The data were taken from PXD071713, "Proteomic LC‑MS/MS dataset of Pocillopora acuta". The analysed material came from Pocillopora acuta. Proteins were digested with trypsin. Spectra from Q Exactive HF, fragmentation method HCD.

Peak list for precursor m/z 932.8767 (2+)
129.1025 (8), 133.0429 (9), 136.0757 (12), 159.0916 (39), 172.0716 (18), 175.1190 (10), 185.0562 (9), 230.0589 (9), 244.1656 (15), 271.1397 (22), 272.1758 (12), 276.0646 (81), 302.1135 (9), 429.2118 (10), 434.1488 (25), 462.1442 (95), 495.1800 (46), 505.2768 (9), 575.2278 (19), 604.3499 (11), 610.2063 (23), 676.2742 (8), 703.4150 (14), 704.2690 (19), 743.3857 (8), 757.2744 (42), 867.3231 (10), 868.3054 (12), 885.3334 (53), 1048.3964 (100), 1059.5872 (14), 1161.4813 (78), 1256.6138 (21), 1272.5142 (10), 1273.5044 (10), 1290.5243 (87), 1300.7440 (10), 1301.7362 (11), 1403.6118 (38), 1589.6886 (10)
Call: C(+57.02)DWLELYQFDC(+57.02)C(+57.02)R
Confidence: very strong, 99%
Chemical formula: C80H113N21O25S3 | Precursor mass error: +0.5 ppm | Cleavages seen: 10 of 12 | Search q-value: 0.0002 | Protein: Uncharacterized protein (pdam_00002946, A0A3M6U8U5) | Neutral mass: 1863.739 Da
Ions assigned:
129.1025 8 ?
133.0429 9 a_1
136.0757 12 Imm-Y
159.0916 39 Imm-W
172.0716 18 ?
175.1190 10 y_1
185.0562 9 ?
230.0589 9 ?
244.1656 15 ?
271.1397 22 ?
272.1758 12 ?
276.0646 81 b_2
302.1135 9 int(DW)
429.2118 10 int(WLE)
434.1488 25 a_3
462.1442 95 b_3
495.1800 46 y_3
505.2768 9 ?
575.2278 19 b_4
604.3499 11 ?
610.2063 23 y_4
676.2742 8 a_5
703.4150 14 ?
704.2690 19 b_5
743.3857 8 ?
757.2744 42 y_5
867.3231 10 y_6-H2O
868.3054 12 y_6-NH3
885.3334 53 y_6
1048.3964 100 y_7
1059.5872 14 ?
1161.4813 78 y_8
1256.6138 21 ?
1272.5142 10 y_9-H2O
1273.5044 10 y_9-NH3
1290.5243 87 y_9
1300.7440 10 ?
1301.7362 11 ?
1403.6118 38 y_10
1589.6886 10 y_11